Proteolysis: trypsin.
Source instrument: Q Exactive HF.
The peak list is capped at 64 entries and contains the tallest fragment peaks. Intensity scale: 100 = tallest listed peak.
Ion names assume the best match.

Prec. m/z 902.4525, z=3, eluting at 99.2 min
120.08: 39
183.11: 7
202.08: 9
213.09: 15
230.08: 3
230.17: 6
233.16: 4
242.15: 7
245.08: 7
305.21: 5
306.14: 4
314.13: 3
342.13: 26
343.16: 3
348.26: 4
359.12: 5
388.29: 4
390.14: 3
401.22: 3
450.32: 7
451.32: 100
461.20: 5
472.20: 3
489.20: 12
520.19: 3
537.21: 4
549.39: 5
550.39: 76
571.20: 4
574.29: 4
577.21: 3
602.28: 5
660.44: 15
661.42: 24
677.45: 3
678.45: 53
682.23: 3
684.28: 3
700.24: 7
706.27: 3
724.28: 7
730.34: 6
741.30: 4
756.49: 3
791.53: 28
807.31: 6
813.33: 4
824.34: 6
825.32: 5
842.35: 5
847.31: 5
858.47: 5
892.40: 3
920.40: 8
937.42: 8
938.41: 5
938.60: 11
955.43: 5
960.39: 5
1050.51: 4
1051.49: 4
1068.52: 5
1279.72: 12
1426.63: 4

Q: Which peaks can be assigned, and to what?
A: 451.32 (y1+ +K(+304.21)), 550.39 (y2+ +V), 678.45 (y3+ +Q), 791.53 (y4+ +L), 938.60 (y5+ +F), 1279.72 (y8+ +PDE), 202.08 (b2+ +SN), 390.14 (b4+ +MG), 537.21 (b5+ +F), 741.30 (b7+ +GF), 842.35 (b8+ +T), 955.43 (b9+ +I), 1068.52 (b10+ +I), 1426.63 (b14+), 660.44 (y3-H2O+), 661.42 (y3-NH3+), 520.19 (b5-NH3+), 577.21 (b6-NH3+), 724.28 (b7-NH3+), 824.34 (b8-H2O+), 825.32 (b8-NH3+), 937.42 (b9-H2O+), 938.41 (b9-NH3+), 1050.51 (b10-H2O+), 1051.49 (b10-NH3+), 213.09 (internal PD), 230.08 (internal GGD), 242.15 (internal LQ), 245.08 (internal DE), 306.14 (internal GFT), 342.13 (internal DEP), 343.16 (internal IGGD), 359.12 (internal GGDE), 489.20 (internal PDEF), 602.28 (internal PDEFL), 730.34 (internal PDEFLQ), 120.08 (immonium F), 305.21 (cleaved tag)

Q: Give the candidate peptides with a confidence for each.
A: SNMGFGFTIIGGDEPDEFLQVK(+304.21) - 0.99

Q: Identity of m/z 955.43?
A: m/z 955.43 represents b9+, namely the first 9 residues (SNMGFGFTI), charge 1+.

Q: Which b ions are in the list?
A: b2, b4, b5, b7, b8, b9, b10 and b14.

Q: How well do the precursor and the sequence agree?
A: The deviation from the calculated m/z of 902.4532 is -0.8 ppm.